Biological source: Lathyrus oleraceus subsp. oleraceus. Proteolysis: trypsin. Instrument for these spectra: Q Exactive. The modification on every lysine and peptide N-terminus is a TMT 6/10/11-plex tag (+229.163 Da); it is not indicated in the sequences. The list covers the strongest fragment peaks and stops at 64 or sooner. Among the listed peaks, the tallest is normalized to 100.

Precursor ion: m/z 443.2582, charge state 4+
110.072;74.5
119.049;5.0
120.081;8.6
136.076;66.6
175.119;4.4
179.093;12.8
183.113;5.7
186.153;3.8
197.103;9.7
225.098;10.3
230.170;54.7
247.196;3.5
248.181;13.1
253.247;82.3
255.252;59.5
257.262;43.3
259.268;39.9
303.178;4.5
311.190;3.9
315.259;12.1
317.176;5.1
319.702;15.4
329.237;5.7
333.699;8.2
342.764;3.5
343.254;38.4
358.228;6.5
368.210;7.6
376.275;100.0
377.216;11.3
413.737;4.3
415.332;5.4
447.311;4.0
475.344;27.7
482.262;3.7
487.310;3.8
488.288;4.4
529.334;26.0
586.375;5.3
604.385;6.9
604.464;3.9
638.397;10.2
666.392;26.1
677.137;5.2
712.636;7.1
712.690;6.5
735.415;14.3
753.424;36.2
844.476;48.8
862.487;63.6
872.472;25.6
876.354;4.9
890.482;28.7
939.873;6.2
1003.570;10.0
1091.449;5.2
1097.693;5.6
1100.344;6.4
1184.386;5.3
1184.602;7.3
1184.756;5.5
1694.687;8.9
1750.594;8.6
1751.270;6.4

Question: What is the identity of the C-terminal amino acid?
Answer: It is lysine (K).

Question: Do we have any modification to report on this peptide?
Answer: None.

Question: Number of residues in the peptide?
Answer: Its length is 10 residues.

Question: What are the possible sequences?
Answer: LWHSHLYEVK (99%)

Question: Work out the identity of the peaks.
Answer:
mz,ion
110.07,imm(H)
136.08,imm(Y)
197.10,internal HS-CO
225.10,internal HS
230.17,intact tag
315.26,a1
333.70,b3++
343.25,b1
368.21,b4-H2O++
376.28,y1
377.22,b4++
475.34,y2
529.33,b2
586.38,y3-H2O
604.39,y3
638.40,a3
666.39,b3
735.42,b4-H2O
753.42,b4
862.49,a5
872.47,b5-H2O
890.48,b5
1003.57,b6

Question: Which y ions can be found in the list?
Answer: y1, y2 and y3.

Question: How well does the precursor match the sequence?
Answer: Error in ppm: +0.4 (calculated m/z 443.2580).

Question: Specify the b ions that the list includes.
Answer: b1, b2, b3, b4, b5 and b6.

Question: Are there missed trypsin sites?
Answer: No site was missed.